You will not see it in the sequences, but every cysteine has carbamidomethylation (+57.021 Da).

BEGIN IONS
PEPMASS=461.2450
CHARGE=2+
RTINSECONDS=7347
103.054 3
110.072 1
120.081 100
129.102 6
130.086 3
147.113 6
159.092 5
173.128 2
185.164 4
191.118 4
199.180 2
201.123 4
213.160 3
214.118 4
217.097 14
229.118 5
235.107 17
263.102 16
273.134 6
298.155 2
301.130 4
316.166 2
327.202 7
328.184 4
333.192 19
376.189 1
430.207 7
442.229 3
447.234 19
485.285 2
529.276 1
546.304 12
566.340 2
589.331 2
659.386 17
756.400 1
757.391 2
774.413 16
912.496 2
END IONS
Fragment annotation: 147.11 (y1), 333.19 (y2), 447.23 (y3), 546.30 (y4), 659.39 (y5), 774.41 (y6), 263.10 (b2), 376.19 (b3), 129.10 (y1-H2O), 130.09 (y1-NH3), 316.17 (y2-NH3), 430.21 (y3-NH3), 529.28 (y4-NH3), 756.40 (y6-H2O), 757.39 (y6-NH3), 235.11 (a2), 185.16 (int. LV-CO), 201.12 (int. DL-CO), 213.16 (int. LV), 214.12 (int. VN), 229.12 (int. DL), 273.13 (int. NW-CO), 301.13 (int. NW), 327.20 (int. LVN), 328.18 (int. DLV), 442.23 (int. DLVN), 120.08 (imm. F), 159.09 (imm. W)
Best match: FDLVNWK, probability 99%
Precursor error: -0.2 ppm
Explained intensity: 89%
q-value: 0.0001
Neutral mass: 920.475 Da

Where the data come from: The enzyme used for digestion was trypsin. MS/MS acquired on Q Exactive.